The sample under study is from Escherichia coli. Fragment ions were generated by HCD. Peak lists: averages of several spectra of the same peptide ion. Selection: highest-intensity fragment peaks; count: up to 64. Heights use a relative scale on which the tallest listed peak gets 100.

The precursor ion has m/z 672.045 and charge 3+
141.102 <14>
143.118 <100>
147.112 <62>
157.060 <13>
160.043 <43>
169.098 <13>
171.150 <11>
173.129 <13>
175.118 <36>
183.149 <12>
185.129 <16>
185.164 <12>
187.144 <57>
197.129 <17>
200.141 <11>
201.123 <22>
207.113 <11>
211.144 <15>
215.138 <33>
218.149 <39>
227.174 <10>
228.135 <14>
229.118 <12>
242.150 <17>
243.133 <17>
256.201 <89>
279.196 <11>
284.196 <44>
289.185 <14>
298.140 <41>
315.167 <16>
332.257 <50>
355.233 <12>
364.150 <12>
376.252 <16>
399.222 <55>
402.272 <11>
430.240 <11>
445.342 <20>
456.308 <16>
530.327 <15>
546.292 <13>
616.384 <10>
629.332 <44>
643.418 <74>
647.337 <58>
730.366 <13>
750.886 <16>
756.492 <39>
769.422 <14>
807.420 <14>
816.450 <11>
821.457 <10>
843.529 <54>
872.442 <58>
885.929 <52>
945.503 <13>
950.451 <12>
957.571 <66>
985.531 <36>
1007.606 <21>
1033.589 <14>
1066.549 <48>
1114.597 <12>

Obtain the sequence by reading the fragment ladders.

From precursor m/z 672.045 and charge 3+, the neutral mass comes to 2013.113 Da.

y ladder, starting at 19.018 for water plus a proton, read from the C-terminus:
y1 147.112: +128.094 = K
y2 218.149: +71.037 = A
y3 289.185: +71.036 = A
y4 402.272: +113.087 = L/I
y5 530.327: +128.055 = Q
y6 643.418: +113.091 = L/I
y7 756.492: +113.074 = L/I
y8 843.529: +87.037 = S
y9 957.571: +114.042 = N
Final y -> MH+: 1056.55 = unidentified residues

For the b series, read from the N-terminus and start from a proton (1.007):
b(n) 284.196: +283.189 = unidentified residues
b(n) 399.222: +115.026 = D
b(n) 546.292: +147.070 = F
b(n) 647.337: +101.045 = T

The complement of y 957.571 lies 410.22 from b 647.337: unidentified residues

Putting the steps together: [283.189]DFT[410.22]NSLLQLAAK. This is not a full sequence. Any L could be I.

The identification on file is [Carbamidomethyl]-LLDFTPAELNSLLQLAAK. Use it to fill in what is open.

- [Carbamidomethyl]-LL: calculated 283.190, observed 283.189
- PAEL: calculated 410.217, observed 410.22
Calculated mass 2013.115 Da; observed 2013.113 Da.

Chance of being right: 95%
Annotated peaks: 141.102 (internal-PA-CO), 143.118 (a1), 147.112 (y1), 169.098 (internal-PA), 185.129 (internal-LA), 200.141 (y2-H2O), 201.123 (y2-NH3), 215.138 (internal-EL-CO), 218.149 (y2), 227.174 (internal-LL), 228.135 (internal-LN), 229.118 (internal-LD), 242.150 (internal-LQ), 243.133 (internal-EL), 256.201 (a2), 284.196 (b2), 289.185 (y3), 298.140 (internal-PAE), 315.167 (internal-LNS), 355.233 (internal-LLQ), 364.150 (internal-DFT), 399.222 (b3), 402.272 (y4), 530.327 (y5), 546.292 (b4), 629.332 (b5-H2O), 643.418 (y6), 647.337 (b5), 756.492 (y7), 843.529 (y8), 957.571 (y9)